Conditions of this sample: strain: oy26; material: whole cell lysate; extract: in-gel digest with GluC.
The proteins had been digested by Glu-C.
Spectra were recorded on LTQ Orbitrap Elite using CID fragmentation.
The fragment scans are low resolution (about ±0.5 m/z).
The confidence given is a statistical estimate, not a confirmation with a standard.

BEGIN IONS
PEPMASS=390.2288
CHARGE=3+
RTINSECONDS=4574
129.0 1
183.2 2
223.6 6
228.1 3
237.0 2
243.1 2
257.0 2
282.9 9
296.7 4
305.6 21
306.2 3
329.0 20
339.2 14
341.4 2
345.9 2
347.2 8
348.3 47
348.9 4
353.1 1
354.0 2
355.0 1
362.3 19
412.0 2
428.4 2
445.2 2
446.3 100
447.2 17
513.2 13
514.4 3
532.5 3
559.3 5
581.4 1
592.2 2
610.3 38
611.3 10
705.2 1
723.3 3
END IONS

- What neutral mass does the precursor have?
  Taking the proton mass 1.00728 off the m/z and then multiplying by 3 gives 1167.665 Da.

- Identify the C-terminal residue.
  Serine, written S.

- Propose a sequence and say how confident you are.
  VHFEPIVKLS
Confidence in the match: 99%

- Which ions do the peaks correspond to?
  347.2 y3; 446.3 y4; 223.6 y4 2+; 559.3 y5; 329.0 y6 2+; 237.0 b2; 513.2 b4; 257.0 b4 2+; 610.3 b5; 305.6 b5 2+; 723.3 b6; 362.3 b6 2+; 532.5 b9 2+; 296.7 b5-H2O 2+; 447.2 y4 isotope; 514.4 b4 isotope; 611.3 b5 isotope

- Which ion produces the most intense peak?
  The signal at m/z 446.3 is annotated y4: the last 4 residues (VKLS), charge 1+.